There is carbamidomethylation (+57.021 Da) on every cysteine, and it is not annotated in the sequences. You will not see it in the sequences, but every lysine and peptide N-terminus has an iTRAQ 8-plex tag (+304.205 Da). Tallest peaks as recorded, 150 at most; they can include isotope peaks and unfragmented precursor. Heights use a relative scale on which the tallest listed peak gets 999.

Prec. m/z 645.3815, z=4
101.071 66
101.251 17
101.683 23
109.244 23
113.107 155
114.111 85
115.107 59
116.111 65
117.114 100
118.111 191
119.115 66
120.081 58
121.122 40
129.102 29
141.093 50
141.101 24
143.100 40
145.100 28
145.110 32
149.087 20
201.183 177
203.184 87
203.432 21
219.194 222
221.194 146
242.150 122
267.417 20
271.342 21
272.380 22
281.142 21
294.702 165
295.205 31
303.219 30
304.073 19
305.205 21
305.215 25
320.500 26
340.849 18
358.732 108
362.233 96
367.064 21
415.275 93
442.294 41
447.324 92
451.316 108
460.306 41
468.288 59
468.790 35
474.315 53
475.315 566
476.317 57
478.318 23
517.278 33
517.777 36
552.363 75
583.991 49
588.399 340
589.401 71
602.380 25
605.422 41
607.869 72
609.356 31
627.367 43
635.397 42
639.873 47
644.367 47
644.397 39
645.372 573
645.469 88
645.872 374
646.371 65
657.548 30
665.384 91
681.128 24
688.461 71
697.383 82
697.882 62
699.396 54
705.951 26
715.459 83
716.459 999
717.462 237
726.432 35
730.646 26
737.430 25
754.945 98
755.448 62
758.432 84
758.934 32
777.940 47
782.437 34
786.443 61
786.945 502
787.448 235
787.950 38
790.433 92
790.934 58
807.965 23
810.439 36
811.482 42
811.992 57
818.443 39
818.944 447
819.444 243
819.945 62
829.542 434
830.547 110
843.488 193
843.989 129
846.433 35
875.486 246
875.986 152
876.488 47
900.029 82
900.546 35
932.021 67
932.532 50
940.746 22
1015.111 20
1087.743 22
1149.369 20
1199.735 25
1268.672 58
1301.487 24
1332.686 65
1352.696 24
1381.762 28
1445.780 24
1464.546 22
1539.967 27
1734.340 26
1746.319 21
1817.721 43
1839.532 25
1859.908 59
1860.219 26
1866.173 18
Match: GILQILGSVDKM(ox)M(ox)TK
Estimated probability: 0.99
Alternatives: none close
Chemical formula: C92[13C]21H200N27[15N]3O32S2
Precursor error: -1.3 ppm
Measured neutral mass: 2577.497 Da
Order taken from the database: S8-V9
Fragment matches: 101.071 -> imm Q; 113.107 -> tag reporter; 114.111 -> tag reporter; 115.107 -> tag reporter; 116.111 -> tag reporter; 117.114 -> tag reporter; 118.111 -> tag reporter; 119.115 -> tag reporter; 121.122 -> tag reporter; 242.150 -> internal LQ; 305.215 -> intact tag; 362.233 -> b1; 447.324 -> a2; 451.316 -> y1; 475.315 -> b2; 476.317 -> b2 13C; 552.363 -> y2; 583.991 -> y10^3+; 588.399 -> b3; 589.401 -> b3 13C; 607.869 -> y5-CH4SO^2+; 635.397 -> y3-CH4SO; 639.873 -> y5^2+; 645.372 -> prec^4+; 665.384 -> y6-CH4SO^2+; 688.461 -> a4; 697.383 -> y6^2+; 697.882 -> y6^2+ 13C; 699.396 -> y3; 716.459 -> b4; 717.462 -> b4 13C; 758.432 -> y8-CH4SO^2+; 758.934 -> y8-CH4SO^2+ 13C; 782.437 -> y4-CH4SO; 786.945 -> y9-CH4SO^2+; 787.448 -> y9-CH4SO^2+ 13C; 787.950 -> y9-CH4SO^2+ 13C2; 790.433 -> y8^2+; 790.934 -> y8^2+ 13C; 818.944 -> y9^2+; 819.444 -> y9^2+ 13C; 819.945 -> y9^2+ 13C2; 829.542 -> b5; 830.547 -> b5 13C; 843.488 -> y10-CH4SO^2+; 843.989 -> y10-CH4SO^2+ 13C; 846.433 -> y4; 875.486 -> y10^2+; 875.986 -> y10^2+ 13C; 876.488 -> y10^2+ 13C2; 900.029 -> y11-CH4SO^2+; 932.021 -> y11^2+; 932.532 -> y11^2+ 13C

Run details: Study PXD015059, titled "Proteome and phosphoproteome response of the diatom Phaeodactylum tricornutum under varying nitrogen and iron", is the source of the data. The specimen is from Phaeodactylum tricornutum. Mass spectrometer used: LTQ Orbitrap Velos.